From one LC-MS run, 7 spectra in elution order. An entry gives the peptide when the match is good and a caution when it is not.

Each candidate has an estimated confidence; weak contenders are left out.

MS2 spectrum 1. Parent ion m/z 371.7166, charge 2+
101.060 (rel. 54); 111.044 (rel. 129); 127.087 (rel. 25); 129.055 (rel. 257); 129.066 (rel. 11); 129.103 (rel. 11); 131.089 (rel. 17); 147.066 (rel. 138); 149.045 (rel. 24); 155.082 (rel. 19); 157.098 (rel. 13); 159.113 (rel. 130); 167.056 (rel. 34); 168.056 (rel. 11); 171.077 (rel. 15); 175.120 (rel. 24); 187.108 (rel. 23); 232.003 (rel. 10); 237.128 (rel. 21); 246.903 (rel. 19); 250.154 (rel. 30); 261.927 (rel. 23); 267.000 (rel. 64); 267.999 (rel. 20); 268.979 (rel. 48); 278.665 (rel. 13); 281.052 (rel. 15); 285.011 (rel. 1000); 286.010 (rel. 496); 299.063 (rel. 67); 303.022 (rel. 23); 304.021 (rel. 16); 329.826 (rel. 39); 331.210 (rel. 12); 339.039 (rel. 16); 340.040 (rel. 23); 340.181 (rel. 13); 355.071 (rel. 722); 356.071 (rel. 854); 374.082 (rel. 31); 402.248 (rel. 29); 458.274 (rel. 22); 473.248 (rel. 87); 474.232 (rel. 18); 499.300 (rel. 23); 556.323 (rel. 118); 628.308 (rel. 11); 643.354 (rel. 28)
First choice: SVGPAGVR (75%)
Fragment assignments:
159.11: a2
175.12: y1
187.11: b2
250.15: y5++
278.67: y6++
331.21: y3
402.25: y4
499.30: y5
556.32: y6

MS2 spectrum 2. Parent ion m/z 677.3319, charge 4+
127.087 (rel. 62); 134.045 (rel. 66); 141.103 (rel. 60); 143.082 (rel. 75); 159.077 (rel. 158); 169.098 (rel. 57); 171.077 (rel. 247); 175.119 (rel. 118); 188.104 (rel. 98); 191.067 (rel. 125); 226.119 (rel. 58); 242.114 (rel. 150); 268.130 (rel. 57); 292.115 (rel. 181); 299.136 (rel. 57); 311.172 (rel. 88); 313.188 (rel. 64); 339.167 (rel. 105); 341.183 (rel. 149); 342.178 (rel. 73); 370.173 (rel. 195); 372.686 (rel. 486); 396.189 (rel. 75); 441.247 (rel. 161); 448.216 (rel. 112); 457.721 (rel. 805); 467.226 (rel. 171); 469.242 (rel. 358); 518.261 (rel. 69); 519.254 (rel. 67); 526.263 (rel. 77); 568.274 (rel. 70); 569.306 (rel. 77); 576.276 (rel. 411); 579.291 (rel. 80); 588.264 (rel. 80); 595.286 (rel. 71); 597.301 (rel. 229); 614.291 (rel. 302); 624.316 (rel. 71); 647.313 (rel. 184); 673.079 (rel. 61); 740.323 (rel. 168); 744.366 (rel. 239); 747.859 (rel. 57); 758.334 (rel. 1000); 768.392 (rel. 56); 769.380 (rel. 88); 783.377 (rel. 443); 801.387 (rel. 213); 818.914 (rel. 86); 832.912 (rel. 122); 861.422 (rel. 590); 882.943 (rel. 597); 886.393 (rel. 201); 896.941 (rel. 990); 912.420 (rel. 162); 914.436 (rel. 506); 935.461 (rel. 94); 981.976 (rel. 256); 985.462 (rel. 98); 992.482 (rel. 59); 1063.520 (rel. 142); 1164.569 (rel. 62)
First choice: GEIGNP[Oxidation]GRDGARGAP[Oxidation]GAVGAP[Oxidation]GPAGATGDR (35%)
Fragment assignments:
141.10: PA-CO internal
143.08: P[Oxidation]G-CO internal
159.08: a2
169.10: PA internal
171.08: P[Oxidation]G internal
175.12: y1
226.12: GPA internal
242.11: GAP[Oxidation] internal
268.13: P[Oxidation]GP internal
299.14: GAP[Oxidation]G internal
339.17: b4-H2O
341.18: P[Oxidation]GAV internal
372.69: y8++
396.19: P[Oxidation]GPAG internal
448.22: y4
457.72: y10++
467.23: P[Oxidation]GPAGA internal
469.24: P[Oxidation]GAVGA internal
519.25: y5
576.28: y6
647.31: y7
673.08: p-NH3++++
744.37: y8
747.86: b16++
783.38: b17++
801.39: y9
832.91: b18++
861.42: b19++
896.94: b20++
912.42: b9
914.44: y10
981.98: b22++

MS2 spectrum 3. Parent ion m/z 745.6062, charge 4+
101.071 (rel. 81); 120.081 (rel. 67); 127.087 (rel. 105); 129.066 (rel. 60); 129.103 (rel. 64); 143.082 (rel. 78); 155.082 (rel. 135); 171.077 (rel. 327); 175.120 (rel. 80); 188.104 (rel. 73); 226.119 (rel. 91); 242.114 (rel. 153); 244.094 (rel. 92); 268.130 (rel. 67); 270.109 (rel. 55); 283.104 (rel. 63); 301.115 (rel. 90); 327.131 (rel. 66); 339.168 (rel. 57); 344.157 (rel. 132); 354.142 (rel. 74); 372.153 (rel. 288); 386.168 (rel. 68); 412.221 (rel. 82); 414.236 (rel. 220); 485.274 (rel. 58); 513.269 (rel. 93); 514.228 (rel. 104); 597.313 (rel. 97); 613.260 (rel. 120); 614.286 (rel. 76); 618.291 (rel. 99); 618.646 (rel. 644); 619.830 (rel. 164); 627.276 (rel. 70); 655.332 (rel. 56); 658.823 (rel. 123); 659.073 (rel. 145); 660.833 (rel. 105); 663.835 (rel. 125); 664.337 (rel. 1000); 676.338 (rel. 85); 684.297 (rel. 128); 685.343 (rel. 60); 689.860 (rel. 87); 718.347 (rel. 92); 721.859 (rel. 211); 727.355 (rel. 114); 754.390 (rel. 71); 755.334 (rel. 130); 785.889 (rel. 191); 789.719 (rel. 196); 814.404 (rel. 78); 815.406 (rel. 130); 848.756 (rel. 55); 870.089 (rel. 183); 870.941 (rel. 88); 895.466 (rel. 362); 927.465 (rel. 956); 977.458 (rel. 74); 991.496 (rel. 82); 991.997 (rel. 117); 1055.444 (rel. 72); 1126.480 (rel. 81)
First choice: GDAGAP[Oxidation]GAP[Oxidation]GSQGAP[Oxidation]GLQGM[Oxidation]P[Oxidation]GERGAAGLP[Oxidation]GPK (35%)
Fragment assignments:
101.07: Imm-Q
127.09: GP-CO internal
129.07: AG internal
129.10: y1-H2O
143.08: AA internal
155.08: GP internal
171.08: P[Oxidation]G internal
242.11: GAP[Oxidation] internal
244.09: b3
268.13: P[Oxidation]GP internal
283.10: b4-H2O
301.12: b4
344.16: a5
354.14: b5-H2O
372.15: b5
386.17: P[Oxidation]GSQ internal
412.22: P[Oxidation]GLQ internal
414.24: y4
514.23: P[Oxidation]GSQGA internal
613.26: b8
618.65: y19+++
619.83: y13++
689.86: y15-CH4SO++
721.86: y15++
785.89: y16++
789.72: y25+++
870.09: y28+++
870.94: y18++
895.47: y19-CH4SO++
927.47: y19++
991.50: y21++
992.00: y21++ isotope
1055.44: b13
1126.48: b14

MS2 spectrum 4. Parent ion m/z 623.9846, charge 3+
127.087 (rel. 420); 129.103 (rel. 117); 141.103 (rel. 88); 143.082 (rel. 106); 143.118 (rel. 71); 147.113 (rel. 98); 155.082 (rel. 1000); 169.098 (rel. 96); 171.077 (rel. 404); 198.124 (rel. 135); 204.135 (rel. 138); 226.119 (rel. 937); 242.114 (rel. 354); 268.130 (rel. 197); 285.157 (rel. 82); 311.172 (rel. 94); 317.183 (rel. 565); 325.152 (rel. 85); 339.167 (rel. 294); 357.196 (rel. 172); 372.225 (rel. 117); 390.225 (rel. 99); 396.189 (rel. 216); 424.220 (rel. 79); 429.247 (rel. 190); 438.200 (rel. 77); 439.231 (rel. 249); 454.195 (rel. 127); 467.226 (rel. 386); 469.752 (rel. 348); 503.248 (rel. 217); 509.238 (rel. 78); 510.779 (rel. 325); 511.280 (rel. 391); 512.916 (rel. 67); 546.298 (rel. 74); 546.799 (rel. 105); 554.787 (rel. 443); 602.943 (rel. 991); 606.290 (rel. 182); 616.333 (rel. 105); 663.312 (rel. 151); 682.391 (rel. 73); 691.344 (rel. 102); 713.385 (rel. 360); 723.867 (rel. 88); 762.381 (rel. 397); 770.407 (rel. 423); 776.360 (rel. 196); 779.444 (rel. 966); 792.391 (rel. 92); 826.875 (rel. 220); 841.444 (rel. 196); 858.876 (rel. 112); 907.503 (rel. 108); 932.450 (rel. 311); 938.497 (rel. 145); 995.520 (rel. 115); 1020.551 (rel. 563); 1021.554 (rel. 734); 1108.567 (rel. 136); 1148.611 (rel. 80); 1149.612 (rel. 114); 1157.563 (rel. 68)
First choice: VGPP[Oxidation]GPP[Oxidation]GAP[Oxidation]GPAGPLGEP[Oxidation]GK (65%)
Fragment assignments:
129.10: a2
147.11: y1
204.14: y2
226.12: GPA internal
242.11: P[Oxidation]GA internal
268.13: GPP[Oxidation] internal
317.18: y3
325.15: GPP[Oxidation]G internal
339.17: PP[Oxidation]GA internal
357.20: y7++
396.19: P[Oxidation]GPAG internal
424.22: b5
438.20: P[Oxidation]GPP[Oxidation]G internal
469.75: y10++
503.25: y5
509.24: P[Oxidation]GPP[Oxidation]GA internal
554.79: y12++
616.33: y6
691.34: b8
713.39: y7
723.87: y16++
762.38: b9
770.41: y8
841.44: y9
932.45: b11
938.50: y10
995.52: y11
1108.57: y12
1157.56: b14

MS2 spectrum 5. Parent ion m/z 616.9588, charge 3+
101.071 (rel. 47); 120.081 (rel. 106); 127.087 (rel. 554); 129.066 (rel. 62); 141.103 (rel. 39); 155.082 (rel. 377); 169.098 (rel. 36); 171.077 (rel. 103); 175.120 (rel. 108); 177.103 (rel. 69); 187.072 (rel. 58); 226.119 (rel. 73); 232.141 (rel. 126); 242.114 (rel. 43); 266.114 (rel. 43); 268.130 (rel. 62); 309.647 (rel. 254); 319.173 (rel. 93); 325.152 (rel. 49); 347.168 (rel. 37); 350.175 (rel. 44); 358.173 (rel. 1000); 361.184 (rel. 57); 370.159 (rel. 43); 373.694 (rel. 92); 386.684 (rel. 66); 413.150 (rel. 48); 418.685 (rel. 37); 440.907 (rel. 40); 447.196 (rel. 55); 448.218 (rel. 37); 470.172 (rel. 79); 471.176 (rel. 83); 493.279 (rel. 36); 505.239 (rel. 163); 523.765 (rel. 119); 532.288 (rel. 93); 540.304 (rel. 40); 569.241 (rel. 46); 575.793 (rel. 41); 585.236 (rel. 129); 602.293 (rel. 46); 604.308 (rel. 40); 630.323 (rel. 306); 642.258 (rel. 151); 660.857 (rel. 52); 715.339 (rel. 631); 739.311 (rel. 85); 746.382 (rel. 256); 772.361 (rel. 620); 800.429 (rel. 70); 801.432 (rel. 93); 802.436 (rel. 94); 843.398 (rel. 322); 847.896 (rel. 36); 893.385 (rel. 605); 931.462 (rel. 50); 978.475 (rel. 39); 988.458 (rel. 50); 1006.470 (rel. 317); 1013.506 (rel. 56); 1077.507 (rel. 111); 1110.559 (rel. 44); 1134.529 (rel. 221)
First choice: GPP[Oxidation]GP[Oxidation]M[Oxidation]GPPGLAGPP[Oxidation]GESGR (55%) or GPP[Oxidation]GP[Oxidation]M[Oxidation]GPPGLAGP[Oxidation]PGESGR (15%)
The peaks do not settle the modification site.
Fragment assignments (best match):
101.07: AG-CO internal
127.09: a2
129.07: AG internal
155.08: b2
171.08: P[Oxidation]G internal
175.12: y1
187.07: GE internal
226.12: AGP internal
232.14: y2
268.13: b3
309.65: y6++
319.17: y3
325.15: b4
358.17: y7++
386.68: y8++
448.22: y4
493.28: PPGLAG internal
505.24: y5
569.24: P[Oxidation]M[Oxidation]GPPG internal
585.24: b6
604.31: y13++
642.26: b7
715.34: y7
739.31: b8
772.36: y8
843.40: y9
847.90: y18++
893.39: b10
978.48: a11
988.46: b11-H2O
1006.47: b11
1013.51: y11
1077.51: b12
1110.56: y12
1134.53: b13

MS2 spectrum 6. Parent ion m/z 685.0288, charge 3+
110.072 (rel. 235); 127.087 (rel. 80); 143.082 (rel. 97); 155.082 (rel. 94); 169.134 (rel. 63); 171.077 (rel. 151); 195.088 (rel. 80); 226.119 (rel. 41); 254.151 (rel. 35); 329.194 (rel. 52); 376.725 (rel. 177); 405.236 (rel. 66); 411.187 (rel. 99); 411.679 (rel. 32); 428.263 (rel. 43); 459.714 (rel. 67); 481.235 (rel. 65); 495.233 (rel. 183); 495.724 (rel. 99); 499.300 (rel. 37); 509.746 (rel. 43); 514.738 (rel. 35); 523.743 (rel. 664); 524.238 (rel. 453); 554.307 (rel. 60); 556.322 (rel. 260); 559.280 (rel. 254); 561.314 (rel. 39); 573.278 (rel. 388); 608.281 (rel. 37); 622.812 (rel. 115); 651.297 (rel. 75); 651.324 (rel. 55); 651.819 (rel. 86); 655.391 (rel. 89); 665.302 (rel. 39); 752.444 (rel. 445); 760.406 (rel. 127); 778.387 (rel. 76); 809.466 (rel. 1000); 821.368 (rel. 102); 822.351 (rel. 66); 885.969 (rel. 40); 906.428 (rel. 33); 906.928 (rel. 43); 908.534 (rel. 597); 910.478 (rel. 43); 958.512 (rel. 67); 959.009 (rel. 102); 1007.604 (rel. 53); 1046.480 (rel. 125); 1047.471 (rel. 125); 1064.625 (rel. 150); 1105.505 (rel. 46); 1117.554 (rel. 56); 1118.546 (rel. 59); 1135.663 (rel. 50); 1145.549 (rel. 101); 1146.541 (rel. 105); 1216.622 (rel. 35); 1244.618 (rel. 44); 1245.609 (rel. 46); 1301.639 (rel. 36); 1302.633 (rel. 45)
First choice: HGNRGEP[Oxidation]GPAGVVGPVGAVGPR (75%)
Fragment assignments:
110.07: Imm-H
127.09: GP-CO internal
143.08: P[Oxidation]G-CO internal
155.08: GP internal
171.08: P[Oxidation]G internal
195.09: b2
226.12: GPA internal
254.15: VGP internal
329.19: y3
376.73: y8++
405.24: y9++
411.19: b8++
428.26: y4
459.71: b9++
495.23: b10++
499.30: y5
514.74: b11-H2O++
523.74: b11++
556.32: y6
573.28: b12++
622.81: b13++
651.30: b6
651.32: b14++
655.39: y7
752.44: y8
809.47: y9
821.37: b8
908.53: y10
958.51: y21++
959.01: y21++ isotope
1007.60: y11
1046.48: b11
1064.63: y12
1117.55: a12
1135.66: y13
1145.55: b12
1216.62: a13
1244.62: b13
1301.64: b14
1302.63: b14 isotope

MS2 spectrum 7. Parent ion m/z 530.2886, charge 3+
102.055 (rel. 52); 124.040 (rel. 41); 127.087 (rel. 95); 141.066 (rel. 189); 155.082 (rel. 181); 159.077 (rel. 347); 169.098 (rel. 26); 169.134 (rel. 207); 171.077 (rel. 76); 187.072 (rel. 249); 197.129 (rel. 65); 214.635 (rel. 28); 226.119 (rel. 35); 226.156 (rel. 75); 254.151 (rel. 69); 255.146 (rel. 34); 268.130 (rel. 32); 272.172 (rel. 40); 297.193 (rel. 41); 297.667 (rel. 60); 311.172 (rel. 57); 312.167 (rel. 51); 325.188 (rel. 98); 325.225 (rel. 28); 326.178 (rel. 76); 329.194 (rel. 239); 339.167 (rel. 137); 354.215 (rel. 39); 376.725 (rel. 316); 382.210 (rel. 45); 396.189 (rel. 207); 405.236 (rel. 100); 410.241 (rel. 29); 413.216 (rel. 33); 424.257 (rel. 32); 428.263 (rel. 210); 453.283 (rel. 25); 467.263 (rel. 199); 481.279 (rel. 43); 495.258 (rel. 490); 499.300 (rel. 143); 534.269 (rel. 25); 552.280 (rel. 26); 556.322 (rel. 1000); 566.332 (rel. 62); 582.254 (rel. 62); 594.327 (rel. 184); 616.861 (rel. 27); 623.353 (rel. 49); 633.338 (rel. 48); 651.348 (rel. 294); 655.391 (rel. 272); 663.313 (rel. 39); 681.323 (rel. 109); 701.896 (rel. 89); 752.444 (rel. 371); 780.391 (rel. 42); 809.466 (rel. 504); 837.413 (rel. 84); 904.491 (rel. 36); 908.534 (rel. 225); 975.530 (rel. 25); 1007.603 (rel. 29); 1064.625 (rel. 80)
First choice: GEP[Oxidation]GPAGVVGPVGAVGPR (70%)
Fragment assignments:
102.06: Imm-E
127.09: GP-CO internal
155.08: GP internal
159.08: a2
169.10: PA internal
169.13: PV-CO internal
171.08: P[Oxidation]G internal
187.07: b2
197.13: PV internal
214.64: y4++
226.12: GPA internal
254.15: VGP internal
255.15: y2-NH3
268.13: P[Oxidation]GP internal
272.17: y2
311.17: GPVG internal
312.17: y3-NH3
325.19: PAGV internal
329.19: y3
339.17: P[Oxidation]GPA internal
376.73: y8++
396.19: P[Oxidation]GPAG internal
405.24: y9++
424.26: PAGVV internal
428.26: y4
481.28: PAGVVG internal
495.26: P[Oxidation]GPAGV internal
499.30: y5
556.32: y6
582.25: b7
616.86: y14++
655.39: y7
663.31: b8-H2O
681.32: b8
701.90: y16++
752.44: y8
780.39: b9
809.47: y9
837.41: b10
908.53: y10
1007.60: y11
1064.63: y12

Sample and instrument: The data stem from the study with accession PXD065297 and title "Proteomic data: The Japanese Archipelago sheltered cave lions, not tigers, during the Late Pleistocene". Large felid subfossils from the Japanese Archipelago, long assumed to be tigers, were examined by ancient DNA, palaeoproteomics and radiocarbon dating to resolve their identity. Palaeoproteomics checked ancient bone peptides for lion- or tiger-diagnostic variants, using reference proteomes generated from bones of a modern museum lion and tiger; these runs are the modern reference specimens. Experimental condition: organism: Panthera leo; material: bone; setting: modern museum specimen; extract: ammonium bicarbonate extraction, trypsin digestion. Proteins were cut into peptides with trypsin. Precursors were fragmented using HCD; instrument: Orbitrap Exploris 480.